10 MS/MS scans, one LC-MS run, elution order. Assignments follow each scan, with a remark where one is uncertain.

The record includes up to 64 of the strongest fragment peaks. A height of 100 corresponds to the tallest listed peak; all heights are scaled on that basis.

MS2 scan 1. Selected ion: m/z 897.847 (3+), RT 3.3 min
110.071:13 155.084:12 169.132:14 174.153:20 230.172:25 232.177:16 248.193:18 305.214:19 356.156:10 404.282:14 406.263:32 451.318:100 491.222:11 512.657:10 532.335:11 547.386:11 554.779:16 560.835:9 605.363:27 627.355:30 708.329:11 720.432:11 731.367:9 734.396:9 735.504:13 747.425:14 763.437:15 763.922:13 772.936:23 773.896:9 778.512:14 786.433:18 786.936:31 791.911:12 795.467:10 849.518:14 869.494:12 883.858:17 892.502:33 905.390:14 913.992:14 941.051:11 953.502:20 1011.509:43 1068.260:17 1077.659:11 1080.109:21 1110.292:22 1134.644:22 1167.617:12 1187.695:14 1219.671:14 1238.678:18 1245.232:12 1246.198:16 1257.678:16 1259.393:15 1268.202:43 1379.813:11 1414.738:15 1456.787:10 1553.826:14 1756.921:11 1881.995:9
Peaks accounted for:
m/z 305.214: tag ion
m/z 406.263: b1
m/z 451.318: y1
m/z 605.363: b3
m/z 786.936: b8 2+
m/z 1011.509: b6
m/z 1134.644: y15-H2O 2+
Possible identities:
* (tmtpro)-TQAYQDQ(deam)K(tmtpro)PGTSGLRK(tmtpro) | doubtful
* (tmtpro)-TQAYQDQK(tmtpro)PGTSGLRK(tmtpro) picked at isotope +1 | doubtful
The 1 Da shift has two readings: isotope or deamidation.

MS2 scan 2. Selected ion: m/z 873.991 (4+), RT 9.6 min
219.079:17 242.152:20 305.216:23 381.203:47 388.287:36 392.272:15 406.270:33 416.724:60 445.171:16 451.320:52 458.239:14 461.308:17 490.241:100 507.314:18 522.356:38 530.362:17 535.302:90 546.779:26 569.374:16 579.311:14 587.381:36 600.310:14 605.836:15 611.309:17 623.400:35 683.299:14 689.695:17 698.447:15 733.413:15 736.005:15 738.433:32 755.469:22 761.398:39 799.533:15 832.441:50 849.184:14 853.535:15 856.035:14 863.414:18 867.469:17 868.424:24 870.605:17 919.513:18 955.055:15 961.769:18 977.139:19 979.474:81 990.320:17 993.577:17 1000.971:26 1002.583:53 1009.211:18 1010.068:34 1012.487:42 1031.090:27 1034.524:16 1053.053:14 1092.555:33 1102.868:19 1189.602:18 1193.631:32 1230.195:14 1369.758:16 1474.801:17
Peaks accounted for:
m/z 219.079: int. AM(ox)
m/z 242.152: int. LQ
m/z 305.216: tag ion
m/z 445.171: int. PEAM(ox)
m/z 451.320: y1
m/z 507.314: a2
m/z 522.356: y2
m/z 530.362: int. PK(tmtpro)
m/z 535.302: b2
m/z 587.381: int. GPK(tmtpro)
m/z 623.400: y3
m/z 698.447: int. PK(tmtpro)PA
m/z 738.433: y4
m/z 761.398: b4
m/z 832.441: b5
m/z 867.469: y5
m/z 979.474: b6
m/z 993.577: y14-H2O 2+
m/z 1002.583: y14 2+
m/z 1010.068: b13 2+
m/z 1031.090: y15 2+
m/z 1092.555: b7
m/z 1193.631: y9
m/z 1369.758: b21-NH3 2+
m/z 1474.801: y12
Possible identities:
* (tmtpro)-TEPEAM(ox)LQVLGPK(tmtpro)PALPAGTEDTAK(tmtpro) | confident
PTMs: a TMTpro tag on the N-terminus, oxidation on M6, a TMTpro tag on K13 and a TMTpro tag on K25
Order not shown by the fragments: T1-E2, P3-E4, Q8-L10, P12-K13, P14-L16, P17-T20

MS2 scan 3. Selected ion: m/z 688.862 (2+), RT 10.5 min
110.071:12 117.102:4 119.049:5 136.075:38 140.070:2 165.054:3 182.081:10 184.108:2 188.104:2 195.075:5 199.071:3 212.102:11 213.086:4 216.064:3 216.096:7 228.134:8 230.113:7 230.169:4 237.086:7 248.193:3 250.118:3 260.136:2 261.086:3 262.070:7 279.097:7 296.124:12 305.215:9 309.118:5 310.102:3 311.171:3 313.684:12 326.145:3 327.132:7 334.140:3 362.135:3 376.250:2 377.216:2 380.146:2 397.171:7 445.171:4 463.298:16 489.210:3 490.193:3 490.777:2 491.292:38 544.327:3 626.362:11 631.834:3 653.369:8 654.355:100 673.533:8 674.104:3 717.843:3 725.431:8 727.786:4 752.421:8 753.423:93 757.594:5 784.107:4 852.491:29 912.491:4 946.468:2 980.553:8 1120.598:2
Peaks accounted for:
m/z 136.075: Imm-Y
m/z 182.081: y1
m/z 188.104: int. TN-CO
m/z 212.102: int. QT-H2O
m/z 216.096: int. TN
m/z 228.134: int. VQ
m/z 230.113: int. QT
m/z 279.097: y2-NH3
m/z 296.124: y2
m/z 305.215: tag ion
m/z 380.146: y3-NH3
m/z 397.171: y3
m/z 463.298: a1
m/z 491.292: b1
m/z 626.362: a2
m/z 654.355: b2
m/z 725.431: a3
m/z 753.423: b3
m/z 852.491: b4
m/z 980.553: b5
Possible identities:
* (tmtpro)-WYVVQTNY | confident
PTMs: a TMTpro tag on the N-terminus
Order not shown by the fragments: none

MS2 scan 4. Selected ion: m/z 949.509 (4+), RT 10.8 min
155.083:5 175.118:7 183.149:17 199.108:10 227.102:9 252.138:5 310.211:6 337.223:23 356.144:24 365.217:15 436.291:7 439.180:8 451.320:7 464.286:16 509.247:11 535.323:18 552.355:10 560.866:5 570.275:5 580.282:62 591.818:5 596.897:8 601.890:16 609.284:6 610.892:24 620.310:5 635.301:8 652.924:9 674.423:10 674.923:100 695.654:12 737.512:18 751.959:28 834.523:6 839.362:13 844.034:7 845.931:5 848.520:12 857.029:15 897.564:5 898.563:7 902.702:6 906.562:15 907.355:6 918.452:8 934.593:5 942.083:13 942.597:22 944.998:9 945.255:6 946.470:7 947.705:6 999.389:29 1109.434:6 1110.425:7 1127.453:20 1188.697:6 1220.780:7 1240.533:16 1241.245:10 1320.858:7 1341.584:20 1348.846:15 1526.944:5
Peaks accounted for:
m/z 155.083: int. PG
m/z 175.118: y1
m/z 199.108: int. PE-CO
m/z 227.102: int. PE
m/z 310.211: int. PIV
m/z 356.144: int. PEE
m/z 365.217: int. PGPI
m/z 464.286: int. PGPIV
m/z 509.247: y4
m/z 535.323: int. PGPIVA
m/z 552.355: b5-H2O 2+
m/z 570.275: int. PEETL
m/z 580.282: y5
m/z 601.890: b6-H2O 2+
m/z 610.892: b6 2+
m/z 674.923: b7 2+
m/z 737.512: b1
m/z 751.959: b9 2+
m/z 839.362: y8
m/z 848.520: b11-NH3 2+
m/z 857.029: b11 2+
m/z 897.564: b12-H2O 2+
m/z 906.562: b12 2+
m/z 942.083: b13 2+
m/z 999.389: y9
m/z 1109.434: y10-H2O
m/z 1110.425: y10-NH3
m/z 1127.453: y10
m/z 1220.780: b6
m/z 1240.533: y11
m/z 1341.584: y12
m/z 1348.846: b7
Possible identities:
* (tmtpro)-K(tmtpro)PSLSVQPGPIVAPEETLTLQC(cam)GSDAGYNR picked at isotope +2 | confident
PTMs: a TMTpro tag on the N-terminus, a TMTpro tag on K1 and carbamidomethylation on C22
Order not shown by the fragments: P2-V6, P8-G9, P10-I11, P14-L18, G23-D25, G27-N29

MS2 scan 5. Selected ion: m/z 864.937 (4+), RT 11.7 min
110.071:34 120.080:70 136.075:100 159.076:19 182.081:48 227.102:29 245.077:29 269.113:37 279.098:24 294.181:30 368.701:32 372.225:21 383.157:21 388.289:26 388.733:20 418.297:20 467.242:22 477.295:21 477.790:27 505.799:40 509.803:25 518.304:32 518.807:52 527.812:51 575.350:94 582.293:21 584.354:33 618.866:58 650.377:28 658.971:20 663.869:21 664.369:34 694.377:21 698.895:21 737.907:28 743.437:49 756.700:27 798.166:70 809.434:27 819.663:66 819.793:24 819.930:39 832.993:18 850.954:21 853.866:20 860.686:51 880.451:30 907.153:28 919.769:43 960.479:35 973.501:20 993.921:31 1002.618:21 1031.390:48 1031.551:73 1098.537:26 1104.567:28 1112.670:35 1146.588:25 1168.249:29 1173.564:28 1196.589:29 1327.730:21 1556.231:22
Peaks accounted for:
m/z 110.071: Imm-H
m/z 120.080: Imm-F
m/z 136.075: Imm-Y
m/z 182.081: y1
m/z 269.113: y2
m/z 372.225: b4 2+
m/z 418.297: b1
m/z 477.295: b6 2+
m/z 518.807: b7-H2O 2+
m/z 527.812: b7 2+
m/z 575.350: b8-H2O 2+
m/z 584.354: b8 2+
m/z 664.369: b9 2+
m/z 737.907: b10 2+
m/z 743.437: b4
m/z 850.954: b12 2+
m/z 860.686: precursor-NH3 4+
m/z 1327.730: b9
Possible identities:
* (tmtpro)-ITHSPLTIC(cam)FPEYTGANK(tmtpro)YDEAASY | fairly confident
PTMs: a TMTpro tag on the N-terminus, carbamidomethylation on C9 and a TMTpro tag on K18
Order not shown by the fragments: T2-S4, P5-L6, P11-E12, Y13-A23

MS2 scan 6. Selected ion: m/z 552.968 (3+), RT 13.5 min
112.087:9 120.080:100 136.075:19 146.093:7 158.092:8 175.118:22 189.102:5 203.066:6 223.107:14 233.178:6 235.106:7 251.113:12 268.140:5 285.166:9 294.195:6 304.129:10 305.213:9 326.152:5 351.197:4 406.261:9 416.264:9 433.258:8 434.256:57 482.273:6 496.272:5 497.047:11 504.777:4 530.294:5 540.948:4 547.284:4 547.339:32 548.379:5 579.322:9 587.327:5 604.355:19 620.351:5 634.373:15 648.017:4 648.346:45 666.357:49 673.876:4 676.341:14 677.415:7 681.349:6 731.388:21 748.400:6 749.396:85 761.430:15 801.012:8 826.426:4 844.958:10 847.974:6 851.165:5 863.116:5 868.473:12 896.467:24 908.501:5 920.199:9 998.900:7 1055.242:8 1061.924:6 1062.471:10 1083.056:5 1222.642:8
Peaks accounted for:
m/z 112.087: Imm-R-NH3
m/z 120.080: Imm-F
m/z 136.075: Imm-Y
m/z 158.092: y1-NH3
m/z 175.118: y1
m/z 203.066: int. SD
m/z 285.166: y2-H2O
m/z 305.213: tag ion
m/z 406.261: a1
m/z 416.264: y3
m/z 434.256: b1
m/z 547.339: b2
m/z 579.322: y4
m/z 634.373: b3
m/z 648.346: y5
m/z 731.388: b4-H2O
m/z 749.396: b4
m/z 761.430: y6
m/z 868.473: a5
m/z 896.467: b5
m/z 908.501: y7
Possible identities:
* (tmtpro)-ELSDFIS(-h2o)YLQR | leaning

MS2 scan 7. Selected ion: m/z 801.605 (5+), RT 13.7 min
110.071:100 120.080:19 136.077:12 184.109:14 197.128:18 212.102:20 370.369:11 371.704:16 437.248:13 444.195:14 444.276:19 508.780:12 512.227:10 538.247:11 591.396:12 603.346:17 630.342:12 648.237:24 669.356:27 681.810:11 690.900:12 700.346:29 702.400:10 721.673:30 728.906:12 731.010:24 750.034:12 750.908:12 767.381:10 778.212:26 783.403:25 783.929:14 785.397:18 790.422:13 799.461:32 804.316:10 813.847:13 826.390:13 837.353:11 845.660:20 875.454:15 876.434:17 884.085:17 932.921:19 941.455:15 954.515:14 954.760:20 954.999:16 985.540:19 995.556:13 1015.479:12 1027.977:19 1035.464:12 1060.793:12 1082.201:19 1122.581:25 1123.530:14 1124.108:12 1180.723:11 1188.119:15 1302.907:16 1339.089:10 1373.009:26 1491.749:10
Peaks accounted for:
m/z 110.071: Imm-H
m/z 120.080: Imm-F
m/z 136.077: Imm-Y
m/z 603.346: y5
m/z 669.356: y18 3+
m/z 731.010: b17 3+
m/z 767.381: b4
m/z 799.461: y7
m/z 826.390: b12 2+
m/z 941.455: b14 2+
Possible identities:
* (tmtpro)-M(ox)LDSGADYLHLDVMDGHFVPNITFGHPVVESLR picked at isotope +2 | tentative

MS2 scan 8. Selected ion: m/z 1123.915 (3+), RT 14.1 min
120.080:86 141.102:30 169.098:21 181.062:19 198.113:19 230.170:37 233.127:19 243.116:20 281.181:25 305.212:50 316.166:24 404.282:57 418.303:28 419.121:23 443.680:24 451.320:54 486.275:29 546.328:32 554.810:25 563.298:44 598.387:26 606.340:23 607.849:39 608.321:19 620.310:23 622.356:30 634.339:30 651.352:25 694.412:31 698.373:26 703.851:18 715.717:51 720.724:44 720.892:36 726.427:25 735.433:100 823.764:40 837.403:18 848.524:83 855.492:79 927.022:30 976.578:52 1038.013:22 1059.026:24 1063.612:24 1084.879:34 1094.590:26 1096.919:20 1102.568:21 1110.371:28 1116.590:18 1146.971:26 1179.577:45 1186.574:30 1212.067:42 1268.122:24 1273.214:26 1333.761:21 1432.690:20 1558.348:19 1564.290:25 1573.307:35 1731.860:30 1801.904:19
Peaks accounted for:
m/z 120.080: Imm-F
m/z 305.212: tag ion
m/z 316.166: int. PAF
m/z 404.282: b1
m/z 419.121: int. C(cam)EE
m/z 451.320: y1
m/z 486.275: int. MILQ
m/z 598.387: y2
m/z 622.356: b3
m/z 735.433: b4
m/z 848.524: b5
m/z 855.492: y4
m/z 976.578: b6
m/z 1063.612: b7
Possible identities:
* (tmtpro)-VSMILQSPAFC(cam)EELESM(ox)IQEQFK(tmtpro) picked at isotope +1 | leaning

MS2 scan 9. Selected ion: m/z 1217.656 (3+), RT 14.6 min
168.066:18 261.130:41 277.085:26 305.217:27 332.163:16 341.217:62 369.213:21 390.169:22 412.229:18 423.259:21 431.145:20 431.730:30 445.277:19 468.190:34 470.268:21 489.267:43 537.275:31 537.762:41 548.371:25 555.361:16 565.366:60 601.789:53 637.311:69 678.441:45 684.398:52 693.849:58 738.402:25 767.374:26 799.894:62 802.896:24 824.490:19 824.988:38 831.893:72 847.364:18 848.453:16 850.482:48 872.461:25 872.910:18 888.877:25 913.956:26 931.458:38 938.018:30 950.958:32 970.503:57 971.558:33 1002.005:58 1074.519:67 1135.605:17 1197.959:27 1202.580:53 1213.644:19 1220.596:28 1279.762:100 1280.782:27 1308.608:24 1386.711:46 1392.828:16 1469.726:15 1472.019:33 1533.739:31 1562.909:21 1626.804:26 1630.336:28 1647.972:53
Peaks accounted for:
m/z 277.085: int. M(ox)E
m/z 305.217: tag ion
m/z 332.163: int. AIM(ox)
m/z 341.217: int. LNL
m/z 369.213: int. LPTG
m/z 390.169: int. IM(ox)E
m/z 537.762: b7 2+
m/z 555.361: b2
m/z 565.366: y2
m/z 601.789: b8 2+
m/z 637.311: b9 2+
m/z 678.441: y3
m/z 684.398: b3
m/z 693.849: b10 2+
m/z 767.374: b11 2+
m/z 824.490: y12 2+
m/z 824.988: y12 2+ iso1
m/z 831.893: b12 2+
m/z 872.461: b5
m/z 1002.005: b15 2+
m/z 1074.519: b7
m/z 1202.580: b8
m/z 1279.762: y8
m/z 1386.711: b10
m/z 1392.828: y9
m/z 1533.739: b11
m/z 1647.972: y12
Possible identities:
* (tmtpro)-HLEGMSDQAIM(ox)ELNLPTGIPIVYELNK(tmtpro) picked at isotope +1 | confident
PTMs: a TMTpro tag on the N-terminus, oxidation on M11 and a TMTpro tag on K27
Order not shown by the fragments: H1-L2, G4-M5, S6-D7, L13-L15, P16-G18, P20-E24, N26-K27

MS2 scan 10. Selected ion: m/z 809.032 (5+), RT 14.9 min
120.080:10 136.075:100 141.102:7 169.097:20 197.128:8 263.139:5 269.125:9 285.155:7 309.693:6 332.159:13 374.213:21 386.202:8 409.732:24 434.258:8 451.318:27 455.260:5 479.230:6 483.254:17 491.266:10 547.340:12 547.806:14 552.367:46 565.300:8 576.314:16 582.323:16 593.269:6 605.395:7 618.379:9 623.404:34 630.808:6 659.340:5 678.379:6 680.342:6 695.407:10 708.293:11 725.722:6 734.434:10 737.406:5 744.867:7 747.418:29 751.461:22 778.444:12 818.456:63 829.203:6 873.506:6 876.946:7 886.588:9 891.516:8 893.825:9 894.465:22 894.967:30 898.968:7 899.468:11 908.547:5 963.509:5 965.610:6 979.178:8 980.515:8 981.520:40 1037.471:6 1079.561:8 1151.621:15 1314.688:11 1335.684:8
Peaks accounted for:
m/z 120.080: Imm-F
m/z 136.075: Imm-Y
m/z 141.102: int. PA-CO
m/z 169.097: int. PA
m/z 197.128: int. PV
m/z 285.155: int. NAV
m/z 332.159: int. PAY
m/z 386.202: int. VTNA
m/z 434.258: b1
m/z 451.318: y1
m/z 479.230: int. PAYF
m/z 483.254: int. PVTNA
m/z 547.340: b2
m/z 552.367: y2
m/z 582.323: int. PVTNAV
m/z 593.269: int. PAYFN
m/z 605.395: y3-H2O
m/z 618.379: b3
m/z 623.404: y3
m/z 708.293: int. PAYFND
m/z 734.434: y4-H2O
m/z 747.418: b4
m/z 818.456: b5
m/z 891.516: y5-NH3
m/z 908.547: y5
m/z 963.509: y23 3+
m/z 981.520: b6
m/z 1151.621: b8
m/z 1314.688: b9
m/z 1335.684: y9-NH3
Possible identities:
* (tmtpro)-EIAEAYLGYPVTNAVITVPAYFNDSQRQ(deam)ATK(tmtpro) picked at isotope +2 | leaning
* (tmtpro)-EIAEAYLGYPVTNAVITVPAYFN(deam)DSQRQATK(tmtpro) picked at isotope +2 | doubtful
* (tmtpro)-EIAEAYLGYPVTNAVITVPAYFNDSQ(deam)RQATK(tmtpro) picked at isotope +2 | doubtful
* (tmtpro)-EIAEAYLGYPVTN(deam)AVITVPAYFNDSQRQATK(tmtpro) picked at isotope +2 | doubtful

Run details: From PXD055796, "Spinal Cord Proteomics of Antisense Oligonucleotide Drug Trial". The sample analysed here came from Homo sapiens. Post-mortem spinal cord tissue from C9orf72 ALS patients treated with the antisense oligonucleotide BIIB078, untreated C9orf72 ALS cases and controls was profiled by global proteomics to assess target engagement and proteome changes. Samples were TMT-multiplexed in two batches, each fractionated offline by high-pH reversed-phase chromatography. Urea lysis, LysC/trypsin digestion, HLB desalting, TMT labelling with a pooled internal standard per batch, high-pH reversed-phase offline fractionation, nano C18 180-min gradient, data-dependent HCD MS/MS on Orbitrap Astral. Conditions of this sample: run type: fraction series; material: spinal cord tissue; extract: high-pH reversed-phase peptide fraction; fraction: 05. The protein sample was treated with trypsin for digestion. Spectra were acquired by HCD fragmentation; the instrument was Orbitrap Astral.